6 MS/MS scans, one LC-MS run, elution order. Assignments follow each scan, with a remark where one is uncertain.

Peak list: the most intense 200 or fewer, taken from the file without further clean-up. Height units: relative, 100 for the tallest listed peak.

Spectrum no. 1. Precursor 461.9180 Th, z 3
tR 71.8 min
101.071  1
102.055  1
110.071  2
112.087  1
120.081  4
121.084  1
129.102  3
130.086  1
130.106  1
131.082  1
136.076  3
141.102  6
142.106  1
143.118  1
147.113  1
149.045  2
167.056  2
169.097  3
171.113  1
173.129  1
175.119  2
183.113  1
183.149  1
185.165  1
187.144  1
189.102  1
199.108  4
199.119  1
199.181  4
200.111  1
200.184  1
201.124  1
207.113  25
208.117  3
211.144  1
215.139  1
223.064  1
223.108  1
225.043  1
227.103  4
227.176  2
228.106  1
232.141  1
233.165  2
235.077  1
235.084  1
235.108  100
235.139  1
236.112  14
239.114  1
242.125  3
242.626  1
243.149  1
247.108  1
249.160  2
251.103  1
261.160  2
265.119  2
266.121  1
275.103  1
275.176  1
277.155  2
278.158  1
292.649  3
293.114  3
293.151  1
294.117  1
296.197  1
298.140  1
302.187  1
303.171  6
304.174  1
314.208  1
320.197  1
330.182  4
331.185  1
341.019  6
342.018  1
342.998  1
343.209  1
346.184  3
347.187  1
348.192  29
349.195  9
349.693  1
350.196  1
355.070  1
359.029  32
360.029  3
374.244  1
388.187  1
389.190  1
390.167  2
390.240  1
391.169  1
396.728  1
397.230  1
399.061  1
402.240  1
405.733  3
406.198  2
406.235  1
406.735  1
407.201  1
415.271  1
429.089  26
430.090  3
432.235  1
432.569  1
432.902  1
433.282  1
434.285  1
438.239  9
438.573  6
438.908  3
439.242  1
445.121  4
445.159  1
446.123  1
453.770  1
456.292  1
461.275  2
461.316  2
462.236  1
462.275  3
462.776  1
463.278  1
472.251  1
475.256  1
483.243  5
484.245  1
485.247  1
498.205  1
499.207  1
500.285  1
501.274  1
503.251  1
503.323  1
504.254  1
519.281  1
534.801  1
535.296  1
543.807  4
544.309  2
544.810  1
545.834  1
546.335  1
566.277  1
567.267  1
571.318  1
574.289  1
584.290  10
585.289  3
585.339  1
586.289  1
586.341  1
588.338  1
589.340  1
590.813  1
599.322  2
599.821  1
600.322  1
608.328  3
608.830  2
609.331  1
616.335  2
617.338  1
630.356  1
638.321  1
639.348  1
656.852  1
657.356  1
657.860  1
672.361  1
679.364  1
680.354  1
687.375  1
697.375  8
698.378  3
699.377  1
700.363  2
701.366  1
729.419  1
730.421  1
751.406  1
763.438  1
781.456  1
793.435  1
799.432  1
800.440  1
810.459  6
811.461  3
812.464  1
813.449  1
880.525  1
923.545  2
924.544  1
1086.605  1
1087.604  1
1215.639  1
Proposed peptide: unassigned

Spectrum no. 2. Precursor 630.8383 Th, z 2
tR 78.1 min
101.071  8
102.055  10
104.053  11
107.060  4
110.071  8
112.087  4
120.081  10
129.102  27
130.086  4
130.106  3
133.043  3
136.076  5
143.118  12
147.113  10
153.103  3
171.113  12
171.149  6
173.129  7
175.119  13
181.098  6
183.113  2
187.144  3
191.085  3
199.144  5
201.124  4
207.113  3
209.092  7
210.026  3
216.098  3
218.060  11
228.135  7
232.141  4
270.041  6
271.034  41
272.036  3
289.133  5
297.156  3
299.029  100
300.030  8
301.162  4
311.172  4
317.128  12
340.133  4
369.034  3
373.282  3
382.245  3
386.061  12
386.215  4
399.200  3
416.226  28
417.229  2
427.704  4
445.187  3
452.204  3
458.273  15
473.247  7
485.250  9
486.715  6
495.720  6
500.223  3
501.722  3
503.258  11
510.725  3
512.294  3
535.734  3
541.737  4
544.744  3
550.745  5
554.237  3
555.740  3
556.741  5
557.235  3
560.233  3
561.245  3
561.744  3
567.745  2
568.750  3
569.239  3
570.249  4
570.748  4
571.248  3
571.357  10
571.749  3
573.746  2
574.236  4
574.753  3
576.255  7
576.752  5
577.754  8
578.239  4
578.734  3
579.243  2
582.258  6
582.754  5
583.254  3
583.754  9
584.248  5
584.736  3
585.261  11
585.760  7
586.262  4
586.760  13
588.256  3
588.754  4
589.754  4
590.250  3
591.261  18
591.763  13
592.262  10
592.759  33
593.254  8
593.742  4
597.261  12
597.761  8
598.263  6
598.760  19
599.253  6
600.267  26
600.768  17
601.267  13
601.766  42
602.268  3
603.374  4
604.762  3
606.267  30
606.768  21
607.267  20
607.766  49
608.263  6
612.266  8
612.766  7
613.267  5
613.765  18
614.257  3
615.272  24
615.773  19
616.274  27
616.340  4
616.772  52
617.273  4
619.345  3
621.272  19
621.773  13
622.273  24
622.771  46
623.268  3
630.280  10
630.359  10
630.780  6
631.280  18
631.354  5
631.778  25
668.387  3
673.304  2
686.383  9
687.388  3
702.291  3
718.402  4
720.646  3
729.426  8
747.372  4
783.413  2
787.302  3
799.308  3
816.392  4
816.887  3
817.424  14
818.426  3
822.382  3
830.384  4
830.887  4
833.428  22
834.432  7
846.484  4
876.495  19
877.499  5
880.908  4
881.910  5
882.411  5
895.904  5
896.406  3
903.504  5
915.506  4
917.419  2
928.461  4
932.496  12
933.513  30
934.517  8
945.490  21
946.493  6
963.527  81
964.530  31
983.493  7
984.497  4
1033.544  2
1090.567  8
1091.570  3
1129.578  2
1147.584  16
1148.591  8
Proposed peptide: LGGTVDDTE[+14.0157]LVK
Confidence: outside chance, 30%
Competing matches: LGGTVDD[+14.0157]TELVK (outside chance, 5%); other (favoured, 65%)
Annotated peaks, assuming the first: 129.102 is y1-H2O, 833.428 is y7, 1147.584 is y11, 932.496 is y8, 143.118 is a2, 171.113 is b2, 147.113 is y1, 1148.591 is y11 M+1, 1090.567 is y10, 834.432 is y7 M+1, 228.135 is b3, 130.086 is y1-NH3, 311.172 is b4-H2O, 718.402 is y6, 816.392 is y7-NH3, 603.374 is y5, 1091.570 is y10 M+1, 130.106 is y1-H2O M+1, 153.103 is b2-H2O, 1033.544 is y9, 1129.578 is y11-H2O

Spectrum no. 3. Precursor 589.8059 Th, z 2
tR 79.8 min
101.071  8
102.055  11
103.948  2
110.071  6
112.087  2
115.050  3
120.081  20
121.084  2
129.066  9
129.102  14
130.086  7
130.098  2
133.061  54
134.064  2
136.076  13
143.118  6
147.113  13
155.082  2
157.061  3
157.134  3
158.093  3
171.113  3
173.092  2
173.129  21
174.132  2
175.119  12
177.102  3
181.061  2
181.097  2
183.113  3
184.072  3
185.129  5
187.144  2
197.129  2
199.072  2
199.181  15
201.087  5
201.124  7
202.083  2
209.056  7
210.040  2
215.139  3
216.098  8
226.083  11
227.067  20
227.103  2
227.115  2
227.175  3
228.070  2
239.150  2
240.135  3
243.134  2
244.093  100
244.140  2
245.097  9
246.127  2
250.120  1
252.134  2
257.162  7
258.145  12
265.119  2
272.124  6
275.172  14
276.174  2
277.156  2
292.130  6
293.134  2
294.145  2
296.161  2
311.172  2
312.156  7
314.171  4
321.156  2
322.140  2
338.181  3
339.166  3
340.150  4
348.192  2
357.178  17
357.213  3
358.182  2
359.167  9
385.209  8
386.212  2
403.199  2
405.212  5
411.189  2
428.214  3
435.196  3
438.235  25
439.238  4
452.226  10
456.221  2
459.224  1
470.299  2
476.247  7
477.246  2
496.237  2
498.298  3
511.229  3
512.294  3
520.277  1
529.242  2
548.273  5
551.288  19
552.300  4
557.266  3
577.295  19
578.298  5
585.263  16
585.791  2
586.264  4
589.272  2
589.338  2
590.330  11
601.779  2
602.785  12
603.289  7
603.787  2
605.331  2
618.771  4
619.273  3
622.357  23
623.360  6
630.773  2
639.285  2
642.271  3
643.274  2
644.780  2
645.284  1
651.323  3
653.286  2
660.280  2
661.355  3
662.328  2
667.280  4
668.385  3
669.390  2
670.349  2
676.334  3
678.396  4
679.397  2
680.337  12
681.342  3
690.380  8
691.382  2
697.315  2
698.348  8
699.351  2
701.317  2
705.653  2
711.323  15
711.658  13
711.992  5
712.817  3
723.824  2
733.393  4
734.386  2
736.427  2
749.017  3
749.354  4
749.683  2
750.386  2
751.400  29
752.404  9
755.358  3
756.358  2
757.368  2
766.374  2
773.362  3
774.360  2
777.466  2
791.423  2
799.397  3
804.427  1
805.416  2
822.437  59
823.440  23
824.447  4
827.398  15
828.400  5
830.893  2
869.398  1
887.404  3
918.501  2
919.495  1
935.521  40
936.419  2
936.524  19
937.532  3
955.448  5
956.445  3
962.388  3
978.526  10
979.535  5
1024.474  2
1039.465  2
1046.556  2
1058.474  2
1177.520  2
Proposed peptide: not identified

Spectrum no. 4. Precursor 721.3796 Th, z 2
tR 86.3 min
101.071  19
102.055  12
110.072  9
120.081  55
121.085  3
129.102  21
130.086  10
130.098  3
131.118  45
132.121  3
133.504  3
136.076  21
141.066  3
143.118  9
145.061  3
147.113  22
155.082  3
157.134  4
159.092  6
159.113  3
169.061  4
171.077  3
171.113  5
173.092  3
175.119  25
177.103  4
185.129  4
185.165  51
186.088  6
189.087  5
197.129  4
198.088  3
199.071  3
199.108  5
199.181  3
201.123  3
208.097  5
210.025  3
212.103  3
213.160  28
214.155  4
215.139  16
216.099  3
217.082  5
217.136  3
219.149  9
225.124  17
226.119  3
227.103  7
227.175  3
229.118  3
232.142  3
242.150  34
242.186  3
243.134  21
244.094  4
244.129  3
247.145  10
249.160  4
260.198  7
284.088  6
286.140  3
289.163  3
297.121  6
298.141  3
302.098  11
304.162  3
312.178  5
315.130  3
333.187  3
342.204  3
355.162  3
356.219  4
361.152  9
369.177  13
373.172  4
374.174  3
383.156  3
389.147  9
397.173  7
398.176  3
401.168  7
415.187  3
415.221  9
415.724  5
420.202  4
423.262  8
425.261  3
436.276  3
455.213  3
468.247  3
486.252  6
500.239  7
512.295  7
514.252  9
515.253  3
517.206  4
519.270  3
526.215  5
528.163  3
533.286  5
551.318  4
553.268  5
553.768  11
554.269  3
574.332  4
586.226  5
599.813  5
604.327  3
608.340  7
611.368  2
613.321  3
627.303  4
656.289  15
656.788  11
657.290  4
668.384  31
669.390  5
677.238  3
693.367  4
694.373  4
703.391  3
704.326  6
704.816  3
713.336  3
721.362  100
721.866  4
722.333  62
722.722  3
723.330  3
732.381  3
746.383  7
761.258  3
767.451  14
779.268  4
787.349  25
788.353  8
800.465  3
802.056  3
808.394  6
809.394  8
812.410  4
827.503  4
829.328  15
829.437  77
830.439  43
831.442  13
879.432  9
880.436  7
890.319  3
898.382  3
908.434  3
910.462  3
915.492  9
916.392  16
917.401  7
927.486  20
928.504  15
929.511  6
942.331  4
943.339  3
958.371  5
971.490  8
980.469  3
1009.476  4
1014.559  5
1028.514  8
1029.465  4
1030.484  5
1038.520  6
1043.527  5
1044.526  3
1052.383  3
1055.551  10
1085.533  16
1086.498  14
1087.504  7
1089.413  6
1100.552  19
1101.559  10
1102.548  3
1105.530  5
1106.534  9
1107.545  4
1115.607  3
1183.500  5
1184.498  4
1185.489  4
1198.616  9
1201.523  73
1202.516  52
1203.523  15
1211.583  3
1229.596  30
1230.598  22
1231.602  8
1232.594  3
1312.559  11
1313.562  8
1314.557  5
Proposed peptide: IVQ[+0.9840]GDVPQALMNR
Confidence: secure, 99%
Theoretical neutral mass: 1440.7395 Da
Bonds covered: 11 of 12
Annotated peaks: 829.437 is y7, 185.165 is a2, 830.439 is y7 M+1, 1229.596 is y11, 213.160 is b2, 175.119 is y1, 1230.598 is y11 M+1, 1100.552 is y10, 101.071 is imm Q, 928.504 is y8, 369.177 is int(GDVP), 831.442 is y7 M+2, 302.098 is int(Q[+0.9840]GD), 1101.559 is y10 M+1, 415.221 is y7^2+, 514.252 is b5, 1231.602 is y11 M+2, 401.168 is int(VQ[+0.9840]GD), 929.511 is y8 M+1, 486.252 is a5, 533.286 is y4, 1043.527 is y9, 415.724 is y7^2+ M+1, 812.410 is y7-NH3, 420.202 is y3, 515.253 is b5 M+1, 342.204 is b3, 732.381 is y6, 613.321 is b6, 604.327 is y5, 1211.583 is y11-H2O, 289.163 is y2, 286.140 is int(VQ[+0.9840]G), 1044.526 is y9 M+1

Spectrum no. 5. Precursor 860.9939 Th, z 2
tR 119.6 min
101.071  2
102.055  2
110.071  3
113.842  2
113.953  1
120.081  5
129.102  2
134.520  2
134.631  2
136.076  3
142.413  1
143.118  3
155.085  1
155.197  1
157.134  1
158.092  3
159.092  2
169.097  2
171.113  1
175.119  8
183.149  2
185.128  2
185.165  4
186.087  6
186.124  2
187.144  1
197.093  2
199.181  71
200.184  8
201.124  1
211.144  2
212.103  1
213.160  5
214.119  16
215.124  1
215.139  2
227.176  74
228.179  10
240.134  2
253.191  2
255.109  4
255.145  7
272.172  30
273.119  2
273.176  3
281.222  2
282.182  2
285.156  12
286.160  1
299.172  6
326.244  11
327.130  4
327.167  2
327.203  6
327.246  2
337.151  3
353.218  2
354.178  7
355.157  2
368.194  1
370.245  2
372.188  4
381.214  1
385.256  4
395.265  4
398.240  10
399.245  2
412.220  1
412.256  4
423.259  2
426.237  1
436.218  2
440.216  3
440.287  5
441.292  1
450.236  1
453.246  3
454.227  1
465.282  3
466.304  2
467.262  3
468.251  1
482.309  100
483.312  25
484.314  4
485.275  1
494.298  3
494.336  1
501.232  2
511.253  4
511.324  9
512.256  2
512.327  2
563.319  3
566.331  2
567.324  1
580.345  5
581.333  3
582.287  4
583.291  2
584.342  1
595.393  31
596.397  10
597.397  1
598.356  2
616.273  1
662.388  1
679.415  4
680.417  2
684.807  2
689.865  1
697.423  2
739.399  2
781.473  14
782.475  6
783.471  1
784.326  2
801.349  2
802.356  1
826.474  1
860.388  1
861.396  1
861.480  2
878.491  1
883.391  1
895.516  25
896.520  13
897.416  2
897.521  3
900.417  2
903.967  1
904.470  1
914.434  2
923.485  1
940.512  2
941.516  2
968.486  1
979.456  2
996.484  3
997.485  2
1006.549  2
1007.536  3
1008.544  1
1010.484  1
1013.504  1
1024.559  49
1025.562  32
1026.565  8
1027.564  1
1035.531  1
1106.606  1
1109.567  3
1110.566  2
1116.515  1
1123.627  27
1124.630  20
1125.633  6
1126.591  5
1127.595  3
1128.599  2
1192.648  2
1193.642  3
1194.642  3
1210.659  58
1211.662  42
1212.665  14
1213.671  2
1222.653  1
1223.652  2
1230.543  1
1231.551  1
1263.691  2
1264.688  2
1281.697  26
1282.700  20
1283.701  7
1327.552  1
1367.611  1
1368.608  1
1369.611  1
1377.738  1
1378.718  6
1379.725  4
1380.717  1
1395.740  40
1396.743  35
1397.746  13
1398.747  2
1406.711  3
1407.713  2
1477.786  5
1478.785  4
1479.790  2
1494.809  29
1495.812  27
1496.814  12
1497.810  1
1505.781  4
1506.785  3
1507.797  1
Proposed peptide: not identified

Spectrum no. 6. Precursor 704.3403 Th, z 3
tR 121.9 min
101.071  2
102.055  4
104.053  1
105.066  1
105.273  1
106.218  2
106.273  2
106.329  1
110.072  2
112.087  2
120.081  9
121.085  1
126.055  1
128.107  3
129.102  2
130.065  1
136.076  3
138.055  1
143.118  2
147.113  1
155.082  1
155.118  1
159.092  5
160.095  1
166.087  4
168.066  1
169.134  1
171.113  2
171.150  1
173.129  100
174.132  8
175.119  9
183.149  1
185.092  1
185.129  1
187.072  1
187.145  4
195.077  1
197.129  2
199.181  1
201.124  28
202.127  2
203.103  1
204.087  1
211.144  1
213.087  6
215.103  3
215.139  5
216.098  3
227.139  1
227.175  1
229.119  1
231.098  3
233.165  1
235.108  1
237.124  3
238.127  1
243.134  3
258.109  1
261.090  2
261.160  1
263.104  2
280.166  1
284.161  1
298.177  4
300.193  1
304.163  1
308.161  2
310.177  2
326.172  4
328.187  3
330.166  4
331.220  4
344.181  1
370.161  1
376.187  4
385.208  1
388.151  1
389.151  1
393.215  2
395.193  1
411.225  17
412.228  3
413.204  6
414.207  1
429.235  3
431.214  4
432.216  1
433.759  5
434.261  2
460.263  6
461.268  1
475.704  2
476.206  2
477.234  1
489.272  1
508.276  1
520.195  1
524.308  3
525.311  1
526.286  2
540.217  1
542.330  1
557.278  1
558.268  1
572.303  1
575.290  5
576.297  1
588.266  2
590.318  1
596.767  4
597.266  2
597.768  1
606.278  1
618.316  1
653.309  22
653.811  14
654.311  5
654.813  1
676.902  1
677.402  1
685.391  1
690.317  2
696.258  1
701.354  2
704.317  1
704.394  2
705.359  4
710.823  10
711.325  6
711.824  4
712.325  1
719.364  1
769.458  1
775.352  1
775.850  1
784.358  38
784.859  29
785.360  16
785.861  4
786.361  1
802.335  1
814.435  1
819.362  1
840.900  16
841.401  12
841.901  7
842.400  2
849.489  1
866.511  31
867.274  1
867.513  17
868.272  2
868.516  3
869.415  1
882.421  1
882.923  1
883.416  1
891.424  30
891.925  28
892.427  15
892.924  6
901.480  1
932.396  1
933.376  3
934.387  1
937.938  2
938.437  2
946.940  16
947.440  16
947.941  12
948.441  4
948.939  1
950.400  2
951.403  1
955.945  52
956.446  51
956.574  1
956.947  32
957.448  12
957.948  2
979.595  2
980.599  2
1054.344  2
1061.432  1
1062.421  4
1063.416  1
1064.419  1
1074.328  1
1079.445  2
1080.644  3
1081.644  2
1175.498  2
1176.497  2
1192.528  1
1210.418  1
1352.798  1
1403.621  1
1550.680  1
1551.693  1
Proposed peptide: none found

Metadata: Sample conditions: organism: Phelipanche ramosa; material: seeds. Cleavage enzyme: trypsin. The instrument was Orbitrap Exploris 240, and the fragmentation method was HCD.